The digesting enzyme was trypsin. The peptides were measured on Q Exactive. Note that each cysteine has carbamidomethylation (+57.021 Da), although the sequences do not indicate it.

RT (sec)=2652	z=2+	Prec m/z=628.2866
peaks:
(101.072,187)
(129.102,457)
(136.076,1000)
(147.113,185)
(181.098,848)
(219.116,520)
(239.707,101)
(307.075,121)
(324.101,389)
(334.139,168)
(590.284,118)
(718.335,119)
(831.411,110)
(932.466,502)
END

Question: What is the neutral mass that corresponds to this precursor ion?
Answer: 1254.559 Da. Working: subtract the proton mass 1.00728 from the m/z, then multiply by 2.

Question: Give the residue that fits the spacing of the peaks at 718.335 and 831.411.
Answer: The gap equals 113.076 and corresponds to leucine or isoleucine (L/I), which has a residue mass of 113.084.

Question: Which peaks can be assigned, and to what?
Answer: y1+ +K at 147.113, y5+ at 590.284, y6+ +Q at 718.335, y7+ +L at 831.411, y8+ +T at 932.466, b2+ +YC at 324.101, y1-H2O+ at 129.102, immonium Q at 101.072, immonium Y at 136.076

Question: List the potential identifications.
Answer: YCTLQEGQEK
Confidence in the match: 99%

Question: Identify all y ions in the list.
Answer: y1, y5, y6, y7 and y8.

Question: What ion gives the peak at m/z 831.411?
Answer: m/z 831.411 is assigned as y7+, that is, the last 7 residues (LQEGQEK), charge 1+.

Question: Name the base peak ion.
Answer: The peak at m/z 136.076 is immonium Y: the immonium ion of tyrosine.